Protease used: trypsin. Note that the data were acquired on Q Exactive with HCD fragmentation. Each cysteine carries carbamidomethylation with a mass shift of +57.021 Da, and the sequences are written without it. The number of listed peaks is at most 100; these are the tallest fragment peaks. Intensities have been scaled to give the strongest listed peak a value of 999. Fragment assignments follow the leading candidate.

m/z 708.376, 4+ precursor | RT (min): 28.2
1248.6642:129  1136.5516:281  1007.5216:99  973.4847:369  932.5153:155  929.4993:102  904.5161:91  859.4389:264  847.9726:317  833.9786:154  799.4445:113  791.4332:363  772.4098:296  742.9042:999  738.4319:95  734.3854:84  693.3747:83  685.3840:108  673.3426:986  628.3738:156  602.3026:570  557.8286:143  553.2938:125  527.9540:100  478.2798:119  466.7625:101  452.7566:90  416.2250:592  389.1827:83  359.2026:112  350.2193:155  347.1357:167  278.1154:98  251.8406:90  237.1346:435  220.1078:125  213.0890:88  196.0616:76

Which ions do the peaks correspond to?
internal-DP (213.0890) | b2 (237.1346) | internal-YN (278.1154) | b3 (350.2193) | y3 (359.2026) | y4 (416.2250) | b8(2+) (466.7625) | b4 (478.2798) | b14(3+) (527.9540) | y5 (602.3026) | b11(2+) (628.3738) | y6 (673.3426) | b12(2+) (685.3840) | b13-NH3(2+) (734.3854) | b6 (738.4319) | b13(2+) (742.9042) | y7 (772.4098) | b14(2+) (791.4332) | b15(2+) (847.9726) | y8 (859.4389) | a8 (904.5161) | b16(2+) (929.4993) | b8 (932.5153) | y9 (973.4847) | y10 (1136.5516)

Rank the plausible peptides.
1. VHLQFLGHPILNDPIYNSVAWGPSR - 99%

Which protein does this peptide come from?
Pseudouridylate synthase RPUSD2 (RPUSD2, Q8IZ73), residues 374 to 398.

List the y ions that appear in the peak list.
y3, y4, y5, y6, y7, y8, y9 and y10.